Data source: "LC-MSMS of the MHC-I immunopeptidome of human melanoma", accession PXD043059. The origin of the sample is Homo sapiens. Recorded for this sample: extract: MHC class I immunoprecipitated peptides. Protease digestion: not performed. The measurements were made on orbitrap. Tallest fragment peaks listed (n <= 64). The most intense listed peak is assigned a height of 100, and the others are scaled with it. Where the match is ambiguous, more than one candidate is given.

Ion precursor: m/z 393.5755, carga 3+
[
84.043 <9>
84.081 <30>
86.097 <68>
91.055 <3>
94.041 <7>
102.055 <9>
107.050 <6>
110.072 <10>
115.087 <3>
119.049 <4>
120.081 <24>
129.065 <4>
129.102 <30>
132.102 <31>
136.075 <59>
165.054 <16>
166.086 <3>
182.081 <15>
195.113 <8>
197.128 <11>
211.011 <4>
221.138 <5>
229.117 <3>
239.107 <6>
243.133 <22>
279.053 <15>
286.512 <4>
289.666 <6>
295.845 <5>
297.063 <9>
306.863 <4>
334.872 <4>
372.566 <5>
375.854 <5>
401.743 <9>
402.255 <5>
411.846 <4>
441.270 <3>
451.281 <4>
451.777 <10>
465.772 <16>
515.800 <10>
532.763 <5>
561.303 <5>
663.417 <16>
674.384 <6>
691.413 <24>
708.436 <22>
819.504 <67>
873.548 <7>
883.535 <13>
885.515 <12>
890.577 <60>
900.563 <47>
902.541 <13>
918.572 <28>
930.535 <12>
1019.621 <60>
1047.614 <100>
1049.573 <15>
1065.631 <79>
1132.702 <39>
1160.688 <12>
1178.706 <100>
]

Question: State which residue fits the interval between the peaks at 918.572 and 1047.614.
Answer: The spacing comes out at 129.042. That corresponds to glutamate (E), residue mass 129.043.

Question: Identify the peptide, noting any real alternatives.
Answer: RQRHLKVEL, 0.99

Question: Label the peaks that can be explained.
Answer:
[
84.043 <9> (imm. E-H2O)
84.081 <30> (imm. K-NH3)
86.097 <68> (imm. L/I)
91.055 <3> (unknown)
94.041 <7> (unknown)
102.055 <9> (imm. E)
107.050 <6> (unknown)
110.072 <10> (imm. H)
115.087 <3> (unknown)
119.049 <4> (unknown)
120.081 <24> (unknown)
129.065 <4> (unknown)
129.102 <30> (unknown)
132.102 <31> (y1)
136.075 <59> (unknown)
165.054 <16> (unknown)
166.086 <3> (unknown)
182.081 <15> (unknown)
195.113 <8> (unknown)
197.128 <11> (unknown)
211.011 <4> (unknown)
221.138 <5> (b3++)
229.117 <3> (unknown)
239.107 <6> (unknown)
243.133 <22> (y2-H2O)
279.053 <15> (unknown)
286.512 <4> (unknown)
289.666 <6> (b4++)
295.845 <5> (unknown)
297.063 <9> (unknown)
306.863 <4> (unknown)
334.872 <4> (unknown)
372.566 <5> (unknown)
375.854 <5> (unknown)
401.743 <9> (b6-NH3++)
402.255 <5> (unknown)
411.846 <4> (unknown)
441.270 <3> (b3)
451.281 <4> (b7-NH3++)
451.777 <10> (unknown)
465.772 <16> (unknown)
515.800 <10> (b8-NH3++)
532.763 <5> (unknown)
561.303 <5> (b4-NH3)
663.417 <16> (a5)
674.384 <6> (b5-NH3)
691.413 <24> (b5)
708.436 <22> (unknown)
819.504 <67> (b6)
873.548 <7> (unknown)
883.535 <13> (unknown)
885.515 <12> (unknown)
890.577 <60> (a7)
900.563 <47> (b7-H2O)
902.541 <13> (unknown)
918.572 <28> (b7)
930.535 <12> (unknown)
1019.621 <60> (a8)
1047.614 <100> (b8)
1049.573 <15> (unknown)
1065.631 <79> (unknown)
1132.702 <39> (unknown)
1160.688 <12> (unknown)
1178.706 <100> (parent)
]

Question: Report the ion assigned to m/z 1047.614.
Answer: The ion at m/z 1047.614 is b8, corresponding to the first 8 residues (RQRHLKVE), charge 1+.